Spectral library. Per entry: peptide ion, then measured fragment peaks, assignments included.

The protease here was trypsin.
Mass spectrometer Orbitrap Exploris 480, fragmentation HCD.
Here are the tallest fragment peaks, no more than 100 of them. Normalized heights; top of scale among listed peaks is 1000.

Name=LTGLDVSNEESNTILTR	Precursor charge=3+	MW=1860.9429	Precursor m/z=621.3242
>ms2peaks
* 101.071 ... 283
* 102.055 ... 705 immonium E
* 104.053 ... 190
* 110.071 ... 240
* 120.081 ... 851
* 129.102 ... 1000
* 130.086 ... 170
* 131.082 ... 230
* 136.075 ... 662
* 141.102 ... 139
* 143.118 ... 178
* 147.113 ... 483
* 155.082 ... 126
* 157.097 ... 258
* 157.134 ... 215
* 159.076 ... 161
* 159.092 ... 349
* 166.062 ... 128
* 171.113 ... 174
* 173.055 ... 195
* 173.129 ... 238
* 175.119 ... 605 y1
* 185.092 ... 152
* 185.130 ... 155
* 185.164 ... 321
* 187.109 ... 137
* 187.143 ... 307 a2
* 197.129 ... 137 b2-H2O
* 199.108 ... 216
* 199.181 ... 187
* 201.124 ... 194
* 214.118 ... 370
* 215.139 ... 537 b2
* 227.103 ... 335
* 228.134 ... 135
* 233.165 ... 908
* 237.135 ... 186
* 261.126 ... 132
* 261.159 ... 620
* 272.175 ... 162
* 296.161 ... 304
* 325.188 ... 235
* 389.250 ... 500 y3
* 431.195 ... 166
* 448.233 ... 193
* 486.258 ... 126
* 489.266 ... 505
* 500.274 ... 153 b5
* 502.339 ... 338 y4
* 508.266 ... 799
* 509.277 ... 130
* 534.220 ... 129
* 541.281 ... 284
* 541.780 ... 676
* 544.286 ... 219
* 546.306 ... 143
* 588.309 ... 315
* 603.380 ... 258 y5
* 609.339 ... 128
* 612.307 ... 203
* 631.423 ... 125
* 647.312 ... 156
* 664.321 ... 261
* 673.366 ... 184
* 699.405 ... 545 y6-H2O
* 717.427 ... 283 y6
* 723.403 ... 127
* 728.313 ... 660
* 736.428 ... 193
* 737.357 ... 265
* 737.845 ... 147
* 746.378 ... 133
* 750.388 ... 318
* 778.353 ... 127
* 785.424 ... 149
* 787.432 ... 191 y7-NH3
* 793.415 ... 204
* 803.434 ... 128
* 804.454 ... 571 y7
* 807.443 ... 142
* 827.376 ... 132
* 843.460 ... 192
* 855.463 ... 138
* 856.450 ... 204
* 915.450 ... 591
* 916.465 ... 333 y8-NH3
* 918.455 ... 151
* 929.455 ... 125 b9
* 931.474 ... 126 precursor(2+)
* 933.507 ... 201 y8
* 959.513 ... 213
* 980.442 ... 252
* 981.461 ... 152
* 984.510 ... 126
* 998.503 ... 127
* 1029.499 ... 146
* 1082.549 ... 214
* 1084.525 ... 132
* 1086.536 ... 151
* 1104.591 ... 126
//
Conf.: 0.99

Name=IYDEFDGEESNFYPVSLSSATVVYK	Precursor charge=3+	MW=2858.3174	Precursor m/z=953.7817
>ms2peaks
* 102.055 ... 21 immonium E
* 119.049 ... 42
* 120.081 ... 538 immonium F
* 129.102 ... 27 y1-H2O
* 130.086 ... 28 y1-NH3
* 136.076 ... 1000 immonium Y
* 147.113 ... 66 y1
* 169.133 ... 251 int(PV-CO)
* 173.128 ... 27 int(SL-CO)
* 185.164 ... 23
* 197.128 ... 156 int(PV)
* 201.123 ... 32 int(SL)
* 202.082 ... 27 int(SN)
* 245.077 ... 23 int(DE)
* 249.159 ... 112 a2
* 261.123 ... 30 int(YP)
* 266.149 ... 142 int(PVS-H2O)
* 277.154 ... 73 b2
* 283.144 ... 21
* 284.160 ... 116 int(PVS)
* 310.175 ... 102 y2
* 349.152 ... 16 int(SNF)
* 379.235 ... 46
* 392.188 ... 49
* 397.245 ... 23 int(PVSL)
* 408.138 ... 21 int(YDE)
* 409.243 ... 82 y3
* 428.212 ... 32
* 431.143 ... 17 int(DGEE)
* 446.227 ... 16
* 447.156 ... 20
* 457.265 ... 49
* 484.274 ... 30 y9(2+)
* 493.232 ... 20 a4
* 507.171 ... 16 int(DEFD)
* 508.308 ... 30 y4
* 521.225 ... 53 b4
* 545.292 ... 18
* 578.211 ... 24
* 609.361 ... 60 y5
* 624.334 ... 18
* 625.852 ... 173 y12(2+)
* 628.330 ... 35
* 640.300 ... 23 a5
* 668.288 ... 44 b5
* 680.399 ... 73 y6
* 693.244 ... 21
* 707.385 ... 45 y13(2+)
* 723.783 ... 38
* 725.382 ... 29
* 727.397 ... 22
* 732.354 ... 17
* 743.390 ... 20
* 761.270 ... 17
* 767.429 ... 156 y7
* 779.276 ... 50
* 783.318 ... 72 b6
* 819.395 ... 24
* 822.304 ... 22
* 824.453 ... 48
* 840.342 ... 22 b7
* 842.458 ... 23
* 854.461 ... 357 y8
* 923.526 ... 17
* 926.349 ... 30
* 941.539 ... 54
* 942.529 ... 26
* 951.376 ... 24 b8-H2O
* 967.544 ... 132 y9
* 969.364 ... 80
* 970.384 ... 36
* 974.533 ... 24
* 985.355 ... 25
* 1036.566 ... 23 y10-H2O
* 1054.578 ... 443 y10
* 1077.573 ... 109
* 1098.422 ... 59 b9
* 1153.655 ... 100 y11
* 1167.440 ... 46 b10-H2O
* 1170.417 ... 68
* 1185.456 ... 46 b10
* 1232.680 ... 34 y12-H2O
* 1248.577 ... 22
* 1250.697 ... 845 y12
* 1281.484 ... 51 b11-H2O
* 1291.674 ... 20
* 1299.500 ... 144 b11
* 1333.465 ... 37
* 1347.652 ... 21
* 1411.517 ... 19
* 1413.767 ... 68 y13
* 1418.572 ... 22 a12
* 1420.715 ... 16
* 1428.553 ... 51 b12-H2O
* 1429.550 ... 56 b12-NH3
* 1446.568 ... 231 b12
* 1560.828 ... 16 y14
* 1591.615 ... 24 b13-H2O
* 1592.613 ... 33 b13-NH3
* 1609.636 ... 67 b13
//
Conf.: 0.99